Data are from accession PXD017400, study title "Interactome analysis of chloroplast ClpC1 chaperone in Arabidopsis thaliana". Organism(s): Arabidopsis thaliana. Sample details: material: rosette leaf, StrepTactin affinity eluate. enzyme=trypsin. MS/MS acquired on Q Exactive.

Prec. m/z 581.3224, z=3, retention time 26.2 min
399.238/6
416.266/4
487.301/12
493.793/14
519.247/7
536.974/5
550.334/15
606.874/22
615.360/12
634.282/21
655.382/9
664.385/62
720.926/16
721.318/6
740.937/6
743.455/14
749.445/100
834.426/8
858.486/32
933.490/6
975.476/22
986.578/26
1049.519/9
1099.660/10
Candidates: {"DEGIDLLKDKQALQR": 0.99}
Chemical formula: C74H128N22O26; Calculated mass: 1740.9370 Da; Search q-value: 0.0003; Precursor neutral mass: 1740.945 Da
Ion assignments:
y3-NH3	399.238
y3	416.266
y4	487.301
y8 2+	493.793
y9 2+	550.334
y10 2+	606.874
y5	615.360
y11-H2O 2+	655.382
y11 2+	664.385
y12 2+	720.926
y13-NH3 2+	740.937
y6	743.455
y13 2+	749.445
y7	858.486
y8	986.578
y9	1099.660